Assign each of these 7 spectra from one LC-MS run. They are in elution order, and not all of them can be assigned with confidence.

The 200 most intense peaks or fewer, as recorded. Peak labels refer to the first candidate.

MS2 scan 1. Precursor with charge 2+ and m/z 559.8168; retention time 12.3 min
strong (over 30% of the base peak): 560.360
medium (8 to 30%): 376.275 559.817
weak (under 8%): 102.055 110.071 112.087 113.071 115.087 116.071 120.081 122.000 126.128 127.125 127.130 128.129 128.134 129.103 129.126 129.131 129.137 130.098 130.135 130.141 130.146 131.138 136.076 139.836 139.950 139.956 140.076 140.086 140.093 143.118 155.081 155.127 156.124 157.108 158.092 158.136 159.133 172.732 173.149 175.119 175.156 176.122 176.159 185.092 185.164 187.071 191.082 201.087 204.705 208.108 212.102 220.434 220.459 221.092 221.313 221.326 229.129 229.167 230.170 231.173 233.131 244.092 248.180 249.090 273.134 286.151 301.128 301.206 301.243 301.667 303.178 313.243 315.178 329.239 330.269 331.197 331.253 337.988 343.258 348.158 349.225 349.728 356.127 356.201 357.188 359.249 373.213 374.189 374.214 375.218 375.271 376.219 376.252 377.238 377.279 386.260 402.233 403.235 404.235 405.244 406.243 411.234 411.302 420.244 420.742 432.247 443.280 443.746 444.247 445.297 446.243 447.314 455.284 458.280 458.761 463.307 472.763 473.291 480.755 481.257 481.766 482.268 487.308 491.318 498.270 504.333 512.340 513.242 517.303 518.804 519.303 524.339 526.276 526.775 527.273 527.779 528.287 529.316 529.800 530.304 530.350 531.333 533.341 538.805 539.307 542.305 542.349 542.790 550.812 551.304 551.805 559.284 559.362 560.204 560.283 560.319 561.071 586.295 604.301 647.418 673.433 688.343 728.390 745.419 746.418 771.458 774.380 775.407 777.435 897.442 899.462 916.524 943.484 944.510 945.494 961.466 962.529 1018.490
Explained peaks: {"175.12": "y1", "303.18": "y3", "374.21": "y4", "586.30": "y6", "377.24": "b1", "533.34": "b2", "745.42": "b4", "373.21": "b4^2", "944.51": "b7", "472.76": "b7^2", "157.11": "y1-H2O", "158.09": "y1-NH3", "229.13": "y2-NH3", "286.15": "y3-NH3", "356.20": "y4-H2O", "357.19": "y4-NH3", "728.39": "b4-NH3", "916.52": "a7", "550.81": "parent-H2O^2", "551.30": "parent-NH3^2", "559.82": "parent^2", "244.09": "int. DAG", "112.09": "imm(R-NH3)", "120.08": "imm(F)", "230.17": "tag ion", "126.13": "tag reporter", "127.13": "tag reporter", "127.13": "tag reporter", "128.13": "tag reporter", "128.13": "tag reporter", "129.13": "tag reporter", "129.13": "tag reporter", "129.14": "tag reporter", "130.14": "tag reporter", "130.14": "tag reporter", "130.15": "tag reporter", "131.14": "tag reporter", "176.12": "y1+i", "231.17": "tag ion+i", "375.22": "y4+i", "376.22": "y4+2i", "551.81": "parent-NH3^2+i", "560.32": "parent^2+i", "746.42": "b4+i"}
Match: [+229.1629]-FRPDAGAR, probability 0.75 / none of these, probability 0.25

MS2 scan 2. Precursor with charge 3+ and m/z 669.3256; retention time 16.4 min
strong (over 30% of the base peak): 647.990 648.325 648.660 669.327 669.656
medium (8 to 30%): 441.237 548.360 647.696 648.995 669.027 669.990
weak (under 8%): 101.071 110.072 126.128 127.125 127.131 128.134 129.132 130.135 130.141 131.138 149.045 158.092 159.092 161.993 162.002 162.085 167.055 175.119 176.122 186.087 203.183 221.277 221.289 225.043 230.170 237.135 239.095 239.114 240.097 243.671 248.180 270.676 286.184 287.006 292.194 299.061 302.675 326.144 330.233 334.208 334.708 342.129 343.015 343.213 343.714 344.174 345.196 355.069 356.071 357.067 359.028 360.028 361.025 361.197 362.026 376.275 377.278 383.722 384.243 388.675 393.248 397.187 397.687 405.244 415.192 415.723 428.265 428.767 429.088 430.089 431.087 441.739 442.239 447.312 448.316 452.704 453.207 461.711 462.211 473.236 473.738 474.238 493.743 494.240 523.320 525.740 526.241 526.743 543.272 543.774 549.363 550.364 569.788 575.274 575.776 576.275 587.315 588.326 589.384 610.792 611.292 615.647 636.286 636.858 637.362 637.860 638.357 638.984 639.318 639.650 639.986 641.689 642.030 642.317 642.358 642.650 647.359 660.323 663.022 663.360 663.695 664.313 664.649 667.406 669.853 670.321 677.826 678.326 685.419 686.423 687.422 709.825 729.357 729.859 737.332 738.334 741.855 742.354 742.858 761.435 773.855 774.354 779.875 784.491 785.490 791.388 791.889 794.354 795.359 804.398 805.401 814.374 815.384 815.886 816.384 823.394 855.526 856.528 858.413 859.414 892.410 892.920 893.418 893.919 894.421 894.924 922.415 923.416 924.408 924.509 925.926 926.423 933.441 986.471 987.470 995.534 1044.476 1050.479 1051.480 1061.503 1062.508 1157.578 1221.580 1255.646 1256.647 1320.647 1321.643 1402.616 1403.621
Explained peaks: {"175.12": "y1", "361.20": "y2", "588.33": "y4", "804.40": "y6", "933.44": "y7", "1061.50": "y8", "1402.62": "y11", "815.38": "y13^2", "302.68": "b3^2", "415.72": "b5^2", "473.24": "b6^2", "709.83": "b10^2", "773.86": "b11^2", "823.39": "b12^2", "158.09": "y1-NH3", "344.17": "y2-NH3", "1044.48": "y8-NH3", "384.24": "b2-CH4SO", "587.32": "b3-NH3", "647.99": "parent-CH4SO^3", "669.33": "parent^3", "101.07": "imm(Q)", "159.09": "imm(W)", "230.17": "tag ion", "126.13": "tag reporter", "127.13": "tag reporter", "127.13": "tag reporter", "128.13": "tag reporter", "129.13": "tag reporter", "130.14": "tag reporter", "130.14": "tag reporter", "131.14": "tag reporter", "176.12": "y1+i", "473.74": "b6^2+i", "474.24": "b6^2+2i", "648.33": "parent-CH4SO^3+i", "648.66": "parent-CH4SO^3+2i", "649.00": "parent-CH4SO^3+3i", "669.66": "parent^3+i", "669.99": "parent^3+2i", "670.32": "parent^3+3i", "774.35": "b11^2+i", "805.40": "y6+i", "815.89": "y13^2+i", "816.38": "y13^2+2i", "1062.51": "y8+i", "1403.62": "y11+i"}
Match: [+229.1629]-M[+15.9949]ARPEDQESEQVWR, probability 0.90
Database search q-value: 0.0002
Looks chimeric with: [+229.1629]-DGSM[+15.9949]TGQQVAVHTAK[+229.1629] (3+, m/z 668.69): y1 376.28, y2 447.31, y3 548.36, b4 636.29, y4 685.42, b5 737.33, y5 784.49, b6 794.35, y6 855.53, b7 922.42, b8 1050.48

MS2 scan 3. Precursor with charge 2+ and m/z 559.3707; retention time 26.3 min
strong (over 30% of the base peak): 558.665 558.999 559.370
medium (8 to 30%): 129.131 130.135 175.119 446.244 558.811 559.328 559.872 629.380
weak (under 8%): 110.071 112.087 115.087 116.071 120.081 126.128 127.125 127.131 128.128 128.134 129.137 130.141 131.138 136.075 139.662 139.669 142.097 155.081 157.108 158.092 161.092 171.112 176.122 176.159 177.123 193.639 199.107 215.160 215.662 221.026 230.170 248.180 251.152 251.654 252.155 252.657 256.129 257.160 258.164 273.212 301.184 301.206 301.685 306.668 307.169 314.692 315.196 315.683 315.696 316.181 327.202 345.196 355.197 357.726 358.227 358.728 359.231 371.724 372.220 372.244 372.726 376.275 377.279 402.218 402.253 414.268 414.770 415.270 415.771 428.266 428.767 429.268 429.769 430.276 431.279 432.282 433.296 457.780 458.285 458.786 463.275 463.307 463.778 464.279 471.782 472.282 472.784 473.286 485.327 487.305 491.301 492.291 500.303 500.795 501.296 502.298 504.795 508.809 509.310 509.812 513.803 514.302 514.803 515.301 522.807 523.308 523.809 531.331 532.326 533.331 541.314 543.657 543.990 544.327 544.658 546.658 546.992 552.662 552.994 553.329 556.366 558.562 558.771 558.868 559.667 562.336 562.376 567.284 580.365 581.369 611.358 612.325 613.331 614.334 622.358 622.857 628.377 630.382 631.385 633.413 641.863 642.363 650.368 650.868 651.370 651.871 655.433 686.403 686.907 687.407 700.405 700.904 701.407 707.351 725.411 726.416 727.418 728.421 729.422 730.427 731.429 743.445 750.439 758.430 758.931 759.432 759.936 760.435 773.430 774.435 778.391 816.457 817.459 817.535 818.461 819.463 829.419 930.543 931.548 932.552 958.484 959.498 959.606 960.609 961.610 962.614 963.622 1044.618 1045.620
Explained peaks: {"376.28": "y1", "463.31": "y2", "562.38": "y3", "633.41": "y4", "817.54": "y6", "301.21": "b1", "372.24": "b2", "485.33": "b3", "556.37": "b4", "655.43": "b5", "273.21": "a1", "559.37": "parent^2", "230.17": "tag ion", "126.13": "tag reporter", "127.13": "tag reporter", "127.13": "tag reporter", "128.13": "tag reporter", "128.13": "tag reporter", "129.13": "tag reporter", "129.14": "tag reporter", "130.14": "tag reporter", "130.14": "tag reporter", "131.14": "tag reporter", "377.28": "y1+i", "559.87": "parent^2+i"}
Match: [+229.1629]-AALAVSK[+229.1629], probability 0.90
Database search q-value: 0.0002

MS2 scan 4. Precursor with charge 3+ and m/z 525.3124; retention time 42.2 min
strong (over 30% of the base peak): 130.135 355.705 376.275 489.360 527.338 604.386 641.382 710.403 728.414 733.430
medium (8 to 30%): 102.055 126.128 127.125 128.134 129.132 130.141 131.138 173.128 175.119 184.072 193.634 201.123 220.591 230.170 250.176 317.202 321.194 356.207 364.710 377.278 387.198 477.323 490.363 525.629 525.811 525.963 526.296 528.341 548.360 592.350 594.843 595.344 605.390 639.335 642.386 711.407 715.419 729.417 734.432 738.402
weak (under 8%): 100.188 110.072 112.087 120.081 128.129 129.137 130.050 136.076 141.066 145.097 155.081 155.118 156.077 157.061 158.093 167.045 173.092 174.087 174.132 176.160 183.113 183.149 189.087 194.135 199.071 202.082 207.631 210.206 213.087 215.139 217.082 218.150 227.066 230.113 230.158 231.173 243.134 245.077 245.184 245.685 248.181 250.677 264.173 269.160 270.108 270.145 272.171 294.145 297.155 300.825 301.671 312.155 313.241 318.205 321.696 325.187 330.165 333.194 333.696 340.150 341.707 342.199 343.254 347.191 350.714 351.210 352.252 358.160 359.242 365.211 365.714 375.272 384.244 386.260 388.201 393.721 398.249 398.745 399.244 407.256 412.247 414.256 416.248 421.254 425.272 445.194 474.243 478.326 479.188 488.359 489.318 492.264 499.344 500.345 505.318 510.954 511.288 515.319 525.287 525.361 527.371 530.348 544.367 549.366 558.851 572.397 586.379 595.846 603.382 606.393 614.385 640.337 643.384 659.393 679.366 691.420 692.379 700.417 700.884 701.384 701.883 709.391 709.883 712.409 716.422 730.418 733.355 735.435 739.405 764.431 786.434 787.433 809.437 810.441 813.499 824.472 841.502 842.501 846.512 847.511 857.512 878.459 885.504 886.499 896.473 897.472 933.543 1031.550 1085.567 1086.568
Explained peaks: {"376.28": "y1", "489.36": "y2", "245.18": "y2^2", "604.39": "y3", "733.43": "y4", "846.51": "y5", "933.54": "y6", "317.20": "b1", "414.26": "b2", "527.34": "b3", "641.38": "b4", "728.41": "b5", "841.50": "b6", "1085.57": "b8", "586.38": "y3-H2O", "715.42": "y4-H2O", "710.40": "b5-H2O", "824.47": "b6-NH3", "386.26": "a2", "499.34": "a3", "700.42": "a5", "813.50": "a6", "173.13": "int. SL-CO", "174.09": "int. NS-CO", "183.11": "int. SL-H2O", "184.07": "int. NS-H2O", "201.12": "int. SL", "202.08": "int. NS", "215.14": "int. LE-CO", "217.08": "int. ED-CO", "227.07": "int. ED-H2O", "243.13": "int. LE", "245.08": "int. ED", "312.16": "int. SLE-H2O", "325.19": "int. PIN", "330.17": "int. SLE", "340.15": "int. LED-H2O", "358.16": "int. LED", "445.19": "int. SLED", "102.06": "imm(E)", "230.17": "tag ion", "126.13": "tag reporter", "127.13": "tag reporter", "128.13": "tag reporter", "128.13": "tag reporter", "129.13": "tag reporter", "129.14": "tag reporter", "130.14": "tag reporter", "130.14": "tag reporter", "131.14": "tag reporter", "174.13": "int. SL-CO+i", "231.17": "tag ion+i", "245.69": "y2^2+i", "318.21": "b1+i", "377.28": "y1+i", "490.36": "y2+i", "500.35": "a3+i", "528.34": "b3+i", "605.39": "y3+i", "606.39": "y3+2i", "642.39": "b4+i", "643.38": "b4+2i", "711.41": "b5-H2O+i", "712.41": "b5-H2O+2i", "716.42": "y4-H2O+i", "729.42": "b5+i", "730.42": "b5+2i", "734.43": "y4+i", "735.44": "y4+2i", "842.50": "b6+i", "847.51": "y5+i", "1086.57": "b8+i"}
Match: [+229.1629]-SPINSLEDLK[+229.1629], probability 0.99
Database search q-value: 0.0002 | Taxon: Oceanidesulfovibrio marinus

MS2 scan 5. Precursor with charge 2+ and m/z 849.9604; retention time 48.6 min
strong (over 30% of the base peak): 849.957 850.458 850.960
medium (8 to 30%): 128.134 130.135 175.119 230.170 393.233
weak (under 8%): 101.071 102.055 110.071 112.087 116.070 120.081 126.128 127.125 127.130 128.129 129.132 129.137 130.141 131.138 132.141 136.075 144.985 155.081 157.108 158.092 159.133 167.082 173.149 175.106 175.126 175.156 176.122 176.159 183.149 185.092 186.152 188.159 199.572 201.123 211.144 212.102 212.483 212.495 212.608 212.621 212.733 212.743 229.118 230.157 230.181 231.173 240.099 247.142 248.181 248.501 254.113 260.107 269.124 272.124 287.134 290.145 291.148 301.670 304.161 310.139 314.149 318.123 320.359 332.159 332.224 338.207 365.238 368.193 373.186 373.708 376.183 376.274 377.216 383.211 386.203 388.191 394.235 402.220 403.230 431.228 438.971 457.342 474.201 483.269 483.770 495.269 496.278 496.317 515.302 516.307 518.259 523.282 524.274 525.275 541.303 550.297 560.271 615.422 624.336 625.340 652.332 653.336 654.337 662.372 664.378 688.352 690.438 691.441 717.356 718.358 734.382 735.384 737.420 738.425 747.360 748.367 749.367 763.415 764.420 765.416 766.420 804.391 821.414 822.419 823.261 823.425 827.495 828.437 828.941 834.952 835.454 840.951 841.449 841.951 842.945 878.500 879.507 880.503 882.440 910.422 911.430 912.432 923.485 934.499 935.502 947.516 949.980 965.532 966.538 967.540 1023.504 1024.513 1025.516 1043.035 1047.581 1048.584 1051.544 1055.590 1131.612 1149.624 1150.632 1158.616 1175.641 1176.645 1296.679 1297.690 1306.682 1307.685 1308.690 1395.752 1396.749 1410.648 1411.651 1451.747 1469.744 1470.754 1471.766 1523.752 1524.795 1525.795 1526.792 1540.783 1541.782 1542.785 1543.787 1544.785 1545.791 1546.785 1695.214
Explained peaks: {"175.12": "y1", "304.16": "y2", "403.23": "y3", "550.30": "y4", "734.38": "y6", "821.41": "y7", "934.50": "y8", "1047.58": "y9", "1175.64": "y10", "1306.68": "y11", "393.23": "b1", "524.27": "b2", "652.33": "b3", "765.42": "b4", "878.50": "b5", "965.53": "b6", "1149.62": "b8", "1296.68": "b9", "1395.75": "b10", "1524.80": "b11", "157.11": "y1-H2O", "158.09": "y1-NH3", "287.13": "y2-NH3", "386.20": "y3-NH3", "717.36": "y6-NH3", "804.39": "y7-NH3", "1158.62": "y10-NH3", "947.52": "b6-H2O", "1131.61": "b8-H2O", "365.24": "a1", "496.28": "a2", "624.34": "a3", "737.42": "a4", "840.95": "parent-H2O^2", "841.45": "parent-NH3^2", "849.96": "parent^2", "167.08": "int. SP-H2O", "185.09": "int. SP", "201.12": "int. LS", "229.12": "int. VE", "247.14": "int. FV", "254.11": "int. SPS-H2O", "260.11": "int. MQ", "272.12": "int. SPS", "314.15": "int. PSF-H2O", "332.16": "int. PSF", "376.18": "int. FVE", "431.23": "int. PSFV", "560.27": "int. PSFVE", "101.07": "imm(Q)", "102.06": "imm(E)", "112.09": "imm(R-NH3)", "120.08": "imm(F)", "136.08": "imm(Y)", "230.17": "tag ion", "126.13": "tag reporter", "127.13": "tag reporter", "127.13": "tag reporter", "128.13": "tag reporter", "128.13": "tag reporter", "129.13": "tag reporter", "129.14": "tag reporter", "130.14": "tag reporter", "130.14": "tag reporter", "131.14": "tag reporter", "132.14": "tag reporter+i", "176.12": "y1+i", "231.17": "tag ion+i", "394.24": "b1+i", "525.28": "b2+i", "625.34": "a3+i", "653.34": "b3+i", "654.34": "b3+2i", "718.36": "y6-NH3+i", "735.38": "y6+i", "738.43": "a4+i", "766.42": "b4+i", "822.42": "y7+i", "823.43": "y7+2i", "841.95": "parent-NH3^2+i", "850.46": "parent^2+i", "850.96": "parent^2+2i", "879.51": "b5+i", "880.50": "b5+2i", "935.50": "y8+i", "966.54": "b6+i", "967.54": "b6+2i", "1048.58": "y9+i", "1150.63": "b8+i", "1176.65": "y10+i", "1297.69": "b9+i", "1307.69": "y11+i", "1308.69": "y11+2i", "1396.75": "b10+i", "1525.80": "b11+i", "1526.79": "b11+2i"}
Match: [+229.1629]-YMQILSPSFVER, probability 0.99
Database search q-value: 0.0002 | Taxon: Oceanidesulfovibrio marinus
Looks chimeric with: [+229.1629]-GLDFTGTQEDDIIYGTALDDR (3+, m/z 848.75): y2 290.15, b3 515.30, y4 518.26, b4 662.37, y7 747.36, b5 763.42, y8 910.42, y9 1023.50

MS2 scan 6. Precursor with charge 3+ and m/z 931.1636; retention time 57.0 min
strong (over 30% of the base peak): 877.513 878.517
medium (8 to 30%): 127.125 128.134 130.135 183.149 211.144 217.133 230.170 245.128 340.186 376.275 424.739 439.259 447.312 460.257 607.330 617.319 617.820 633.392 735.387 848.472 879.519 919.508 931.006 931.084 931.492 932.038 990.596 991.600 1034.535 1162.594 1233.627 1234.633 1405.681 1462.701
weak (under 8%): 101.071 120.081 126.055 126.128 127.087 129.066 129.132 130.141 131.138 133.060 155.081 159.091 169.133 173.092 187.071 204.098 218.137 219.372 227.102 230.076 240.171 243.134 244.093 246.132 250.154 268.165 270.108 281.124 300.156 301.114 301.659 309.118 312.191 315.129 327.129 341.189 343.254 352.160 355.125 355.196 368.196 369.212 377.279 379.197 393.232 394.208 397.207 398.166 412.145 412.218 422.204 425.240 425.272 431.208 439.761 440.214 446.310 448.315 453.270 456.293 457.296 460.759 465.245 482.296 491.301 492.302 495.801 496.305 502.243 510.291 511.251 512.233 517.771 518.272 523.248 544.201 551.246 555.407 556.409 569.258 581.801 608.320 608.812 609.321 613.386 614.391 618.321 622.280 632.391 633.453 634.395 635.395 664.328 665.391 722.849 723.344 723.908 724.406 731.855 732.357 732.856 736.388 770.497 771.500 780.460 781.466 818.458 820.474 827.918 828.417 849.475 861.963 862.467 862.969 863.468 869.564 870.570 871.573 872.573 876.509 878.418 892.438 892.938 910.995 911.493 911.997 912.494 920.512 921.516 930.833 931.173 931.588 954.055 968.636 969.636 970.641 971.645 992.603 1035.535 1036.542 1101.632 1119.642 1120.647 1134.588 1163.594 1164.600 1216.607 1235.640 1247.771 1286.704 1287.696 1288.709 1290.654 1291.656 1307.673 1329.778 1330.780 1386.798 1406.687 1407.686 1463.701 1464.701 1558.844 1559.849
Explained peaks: {"376.28": "y1", "447.31": "y2", "633.39": "y3", "780.46": "y4", "877.51": "y5", "439.26": "y5^2", "990.60": "y6", "495.80": "y6^2", "1119.64": "y7", "1329.78": "y9", "665.39": "y9^2", "1386.80": "y10", "1558.84": "y12", "393.23": "b1", "492.30": "b2", "607.33": "b3", "735.39": "b4", "848.47": "b5", "919.51": "b6", "1034.54": "b7", "1162.59": "b8", "1233.63": "b9", "1290.65": "b10", "1405.68": "b11", "1462.70": "b12", "1101.63": "y7-H2O", "1216.61": "b9-NH3", "820.47": "a5", "127.09": "int. GP-CO", "129.07": "int. AG", "155.08": "int. GP", "183.15": "int. PL-CO", "187.07": "int. AD", "211.14": "int. PL", "217.13": "int. PF-CO", "230.08": "int. GDG", "243.13": "int. LE", "244.09": "int. DQ", "245.13": "int. PF", "268.17": "int. GPL", "270.11": "int. DGP", "300.16": "int. LAD", "301.11": "int. AGDG", "315.13": "int. ADQ", "327.13": "int. GDGP", "340.19": "int. PLE", "397.21": "int. GPLE", "431.21": "int. PFW", "453.27": "int. PLEL", "502.24": "int. PFWA", "101.07": "imm(Q)", "120.08": "imm(F)", "159.09": "imm(W)", "230.17": "tag ion", "126.13": "tag reporter", "127.13": "tag reporter", "128.13": "tag reporter", "129.13": "tag reporter", "130.14": "tag reporter", "130.14": "tag reporter", "131.14": "tag reporter", "218.14": "int. PF-CO+i", "246.13": "int. PF+i", "341.19": "int. PLE+i", "377.28": "y1+i", "439.76": "y5^2+i", "448.32": "y2+i", "496.31": "y6^2+i", "634.40": "y3+i", "635.40": "y3+2i", "736.39": "b4+i", "781.47": "y4+i", "849.48": "b5+i", "878.52": "y5+i", "879.52": "y5+2i", "920.51": "b6+i", "921.52": "b6+2i", "991.60": "y6+i", "992.60": "y6+2i", "1035.54": "b7+i", "1036.54": "b7+2i", "1120.65": "y7+i", "1163.59": "b8+i", "1164.60": "b8+2i", "1234.63": "b9+i", "1235.64": "b9+2i", "1291.66": "b10+i", "1330.78": "y9+i", "1406.69": "b11+i", "1407.69": "b11+2i", "1463.70": "b12+i", "1464.70": "b12+2i", "1559.85": "y12+i"}
Match: [+229.1629]-YVDQLADQAGDGPLELPFWAK[+229.1629], probability 0.99
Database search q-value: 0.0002 | Taxon: Oceanidesulfovibrio marinus

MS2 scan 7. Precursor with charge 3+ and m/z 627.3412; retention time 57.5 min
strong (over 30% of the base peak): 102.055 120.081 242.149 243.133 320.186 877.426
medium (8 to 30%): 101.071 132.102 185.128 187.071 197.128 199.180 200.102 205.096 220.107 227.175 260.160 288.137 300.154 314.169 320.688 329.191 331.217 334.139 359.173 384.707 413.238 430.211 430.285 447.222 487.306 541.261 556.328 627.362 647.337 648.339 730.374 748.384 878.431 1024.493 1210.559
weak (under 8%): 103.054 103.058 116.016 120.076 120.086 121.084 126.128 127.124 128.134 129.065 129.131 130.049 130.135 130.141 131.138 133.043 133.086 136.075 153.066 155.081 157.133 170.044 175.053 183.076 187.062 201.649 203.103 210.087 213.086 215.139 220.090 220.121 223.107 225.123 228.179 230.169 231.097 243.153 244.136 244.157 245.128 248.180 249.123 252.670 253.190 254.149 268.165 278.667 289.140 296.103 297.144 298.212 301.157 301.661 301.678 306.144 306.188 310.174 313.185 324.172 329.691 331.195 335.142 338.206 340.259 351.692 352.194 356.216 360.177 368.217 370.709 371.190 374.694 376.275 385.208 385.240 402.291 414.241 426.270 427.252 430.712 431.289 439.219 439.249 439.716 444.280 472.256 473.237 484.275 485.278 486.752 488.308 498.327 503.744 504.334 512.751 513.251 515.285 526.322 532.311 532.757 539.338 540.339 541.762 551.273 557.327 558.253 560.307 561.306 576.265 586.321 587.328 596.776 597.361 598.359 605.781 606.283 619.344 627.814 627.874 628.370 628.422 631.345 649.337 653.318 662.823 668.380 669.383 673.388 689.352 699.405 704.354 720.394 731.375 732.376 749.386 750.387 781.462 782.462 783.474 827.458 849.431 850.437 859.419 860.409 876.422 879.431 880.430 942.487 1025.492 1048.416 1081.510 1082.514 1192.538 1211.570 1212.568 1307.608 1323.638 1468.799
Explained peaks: {"132.10": "y1", "260.16": "y2", "331.20": "y3", "444.28": "y4", "331.22": "b1", "430.29": "b2", "487.31": "b3", "647.34": "b4", "748.38": "b5", "877.43": "b6", "1024.49": "b7", "1081.51": "b8", "1210.56": "b9", "1323.64": "b10", "242.15": "y2-H2O", "243.13": "y2-NH3", "313.19": "y3-H2O", "314.17": "y3-NH3", "426.27": "y4-H2O", "427.25": "y4-NH3", "730.37": "b5-H2O", "859.42": "b6-H2O", "1192.54": "b9-H2O", "402.29": "a2", "619.34": "a4", "849.43": "a6", "298.21": "int. LLA", "300.15": "int. GEL", "334.14": "int. EFG", "338.21": "int. ELL-H2O", "340.26": "int. LLL", "356.22": "int. ELL", "413.24": "int. GELL", "447.22": "int. FGEL", "101.07": "imm(Q)", "102.06": "imm(E)", "120.08": "imm(F)", "133.04": "imm(C(cam))", "230.17": "tag ion", "126.13": "tag reporter", "127.12": "tag reporter", "128.13": "tag reporter", "129.13": "tag reporter", "130.14": "tag reporter", "130.14": "tag reporter", "131.14": "tag reporter", "103.06": "imm(E)+i", "121.08": "imm(F)+i", "243.15": "y2-H2O+i", "244.14": "y2-NH3+i", "301.16": "int. GEL+i", "335.14": "int. EFG+i", "414.24": "int. GELL+i", "431.29": "b2+i", "488.31": "b3+i", "648.34": "b4+i", "649.34": "b4+2i", "731.38": "b5-H2O+i", "732.38": "b5-H2O+2i", "749.39": "b5+i", "750.39": "b5+2i", "850.44": "a6+i", "878.43": "b6+i", "879.43": "b6+2i", "880.43": "b6+3i", "1025.49": "b7+i", "1082.51": "b8+i", "1211.57": "b9+i", "1212.57": "b9+2i"}
Match: [+229.1629]-TVGC[+57.0215]TEFGELLLAQL, probability 0.99
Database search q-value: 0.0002

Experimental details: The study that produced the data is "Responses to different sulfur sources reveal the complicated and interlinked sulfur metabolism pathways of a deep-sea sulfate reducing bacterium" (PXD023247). Origin (species): Oceanidesulfovibrio marinus. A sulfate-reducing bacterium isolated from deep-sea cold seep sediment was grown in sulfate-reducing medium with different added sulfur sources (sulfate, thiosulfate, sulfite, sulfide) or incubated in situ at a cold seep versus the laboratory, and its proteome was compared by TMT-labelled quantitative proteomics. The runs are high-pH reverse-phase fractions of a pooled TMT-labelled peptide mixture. Sample details: run type: fraction series; strain: CS1; material: cells. The protein sample was treated with trypsin for digestion. Fragmentation by HCD; spectra measured on Q Exactive Plus.